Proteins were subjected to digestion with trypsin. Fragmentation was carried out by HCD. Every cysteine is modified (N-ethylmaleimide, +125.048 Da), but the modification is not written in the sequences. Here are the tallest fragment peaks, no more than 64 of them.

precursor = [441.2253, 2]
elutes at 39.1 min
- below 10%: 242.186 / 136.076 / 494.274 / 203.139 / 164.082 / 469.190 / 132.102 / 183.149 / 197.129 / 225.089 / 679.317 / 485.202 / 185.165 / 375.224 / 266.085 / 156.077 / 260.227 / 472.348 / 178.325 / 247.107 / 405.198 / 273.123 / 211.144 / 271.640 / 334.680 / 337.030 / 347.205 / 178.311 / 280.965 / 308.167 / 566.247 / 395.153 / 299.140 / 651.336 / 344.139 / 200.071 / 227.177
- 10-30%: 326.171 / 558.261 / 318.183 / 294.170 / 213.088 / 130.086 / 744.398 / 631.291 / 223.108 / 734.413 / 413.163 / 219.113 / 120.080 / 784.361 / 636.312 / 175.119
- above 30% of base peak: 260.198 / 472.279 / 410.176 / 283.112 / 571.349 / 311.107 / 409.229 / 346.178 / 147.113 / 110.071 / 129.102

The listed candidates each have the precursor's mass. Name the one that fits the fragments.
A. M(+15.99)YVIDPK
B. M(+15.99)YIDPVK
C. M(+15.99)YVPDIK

Answer C: M(+15.99)YVPDIK. Compare the matched b and y ions: 6 for A, 4 for B and 8 for C.

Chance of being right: 0.99
Peak identities: 147.11 y1 | 260.20 y2 | 375.22 y3 | 472.28 y4 | 571.35 y5 | 734.41 y6 | 311.11 b2 | 410.18 b3 | 129.10 y1-H2O | 130.09 y1-NH3 | 242.19 y2-H2O | 247.11 b2-CH4SO | 346.18 b3-CH4SO | 558.26 b5-CH4SO | 283.11 a2 | 409.23 parent-CH4SO++ | 197.13 internal VP | 213.09 internal PD | 326.17 internal PDI | 136.08 imm(Y)